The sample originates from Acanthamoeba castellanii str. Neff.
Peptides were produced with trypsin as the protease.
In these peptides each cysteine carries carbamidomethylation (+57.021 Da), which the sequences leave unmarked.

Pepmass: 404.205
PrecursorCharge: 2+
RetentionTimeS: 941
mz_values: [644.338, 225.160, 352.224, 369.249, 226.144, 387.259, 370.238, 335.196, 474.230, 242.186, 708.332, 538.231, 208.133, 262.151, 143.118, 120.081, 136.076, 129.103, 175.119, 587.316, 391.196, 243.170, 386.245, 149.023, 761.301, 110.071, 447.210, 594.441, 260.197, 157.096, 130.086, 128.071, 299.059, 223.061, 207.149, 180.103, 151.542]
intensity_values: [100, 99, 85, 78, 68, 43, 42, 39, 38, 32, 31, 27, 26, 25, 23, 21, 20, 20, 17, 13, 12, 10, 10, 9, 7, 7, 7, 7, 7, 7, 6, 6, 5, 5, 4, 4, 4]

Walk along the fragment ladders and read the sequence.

A precursor at m/z 404.205 with charge 2+ means a neutral mass of 806.395 Da.

Start at 19.018 (water plus a proton) and follow the y series from the C-terminus:
y1 175.119: +156.101 = R
y2 262.151: +87.032 = S
y3 391.196: +129.045 = E
y4 538.231: +147.035 = M(+15.99)
y6 708.332: +170.101 = a gap, perhaps A + V, or G + L/I
Beyond the last y ion, up to the whole peptide (MH+): 99.07 = V

Together the steps give V(170.101 Da)M[Oxidation]ESR, with each open stretch written as its mass.

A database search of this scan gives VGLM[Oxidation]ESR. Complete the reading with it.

The gap of 170.101 is GL, calculated 170.106.
Its calculated mass is 806.396 Da, and the precursor gives 806.395.

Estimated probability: 99%
What each peak is:
  129.103 a2
  157.096 b2
  175.119 y1
  242.186 a3
  262.151 y2
  391.196 y3
  474.230 y4-CH4SO
  538.231 y4
  587.316 y5-CH4SO
  644.338 y6-CH4SO
  708.332 y6